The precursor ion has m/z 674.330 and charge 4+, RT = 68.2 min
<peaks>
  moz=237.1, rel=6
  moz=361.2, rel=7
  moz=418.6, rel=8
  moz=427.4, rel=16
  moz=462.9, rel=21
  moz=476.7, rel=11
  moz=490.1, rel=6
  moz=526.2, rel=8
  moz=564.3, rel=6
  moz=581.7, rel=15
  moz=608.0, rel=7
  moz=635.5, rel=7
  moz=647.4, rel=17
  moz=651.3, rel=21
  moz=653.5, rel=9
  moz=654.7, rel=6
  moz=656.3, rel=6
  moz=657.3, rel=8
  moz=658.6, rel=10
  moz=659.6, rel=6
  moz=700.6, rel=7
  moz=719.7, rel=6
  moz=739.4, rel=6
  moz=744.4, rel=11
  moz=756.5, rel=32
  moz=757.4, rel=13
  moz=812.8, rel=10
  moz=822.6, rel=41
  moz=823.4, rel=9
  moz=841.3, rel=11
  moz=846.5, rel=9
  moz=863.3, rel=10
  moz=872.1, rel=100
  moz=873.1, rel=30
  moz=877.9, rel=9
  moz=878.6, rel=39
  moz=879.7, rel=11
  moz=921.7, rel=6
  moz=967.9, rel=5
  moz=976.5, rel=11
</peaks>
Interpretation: AAIRDDNPVVMLEHELM(+15.99)YGETFK
Posterior probability: 50%
Other contenders: AAIRDDNPVVM(+15.99)LEHELMYGETFK (35%)
The doubt is over which residue is modified.
Fragment ions, assuming the first: 872.1 -> y14²⁺ | 822.6 -> y13²⁺ | 756.5 -> b7 | 651.3 -> b17³⁺ | 647.4 -> y16³⁺ | 427.4 -> b8²⁺ | 581.7 -> y14³⁺ or y5 | 757.4 -> b7 13C | 744.4 -> y6 | 700.6 -> y11²⁺ | 921.7 -> y15²⁺ | 739.4 -> b7-NH3

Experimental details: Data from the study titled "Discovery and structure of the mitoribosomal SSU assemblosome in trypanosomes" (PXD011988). The sample material stems from Trypanosoma brucei brucei TREU927. Experimental condition: strain: TREU927; material: affinity-purified mitoribosomal small subunit assembly intermediate. The protease here was trypsin. Which instrument? LTQ Orbitrap Elite. MS2 resolution: low (0.5 m/z tolerance).